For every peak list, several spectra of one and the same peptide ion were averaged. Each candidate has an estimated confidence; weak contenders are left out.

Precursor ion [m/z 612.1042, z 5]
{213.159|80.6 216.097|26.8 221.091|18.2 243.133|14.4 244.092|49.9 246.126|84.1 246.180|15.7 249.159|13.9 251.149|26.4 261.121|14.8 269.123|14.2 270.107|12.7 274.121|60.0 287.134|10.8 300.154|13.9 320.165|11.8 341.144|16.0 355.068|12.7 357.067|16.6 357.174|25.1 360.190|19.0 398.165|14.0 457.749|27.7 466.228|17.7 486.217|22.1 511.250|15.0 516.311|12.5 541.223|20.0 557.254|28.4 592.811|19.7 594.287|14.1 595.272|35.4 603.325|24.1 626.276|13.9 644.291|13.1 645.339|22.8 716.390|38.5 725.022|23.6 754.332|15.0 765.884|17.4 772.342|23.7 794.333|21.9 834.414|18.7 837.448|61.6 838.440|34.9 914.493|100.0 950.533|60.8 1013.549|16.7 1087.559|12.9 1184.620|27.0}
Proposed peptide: DAGIEASQIGYVNAHGTSTPAGDKAEAQAVK
Confidence in the match: 0.90
Other contenders: none
Molecular formula: C129H206N38O48
Calculated monoisotopic mass: 3055.4847 Da
Protein match: 3-oxoacyl-[acyl-carrier-protein] synthase 2 (fabF, P0AAI5)
Position in protein: 290-320
Taxon: Escherichia coli
Order not shown by the fragments: D1-G3, I9-A14, G16-T19, A21-K24, A25-E26, A27-A29, V30-K31
Assigned peaks: b3+ = 244.09, y7+ = 716.39, b6+ = 557.25, y12+ = 1184.62, a3+ = 216.10, b4+ = 357.17, b8+ = 772.34, b5+ = 486.22, y12++ = 592.81, y17++ = 834.41, y16++ = 765.88, int(PAGD) = 341.14, y2+ = 246.18, b8-H2O+ = 754.33, int(ASQ-H2O) = 269.12, int(GIE) = 300.15, b7-H2O+ = 626.28, b7+ = 644.29, y11+ = 1087.56, y5+ = 516.31, int(ASQ) = 287.13

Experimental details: In terms of species, the sample is from Escherichia coli. The method of fragmentation was HCD.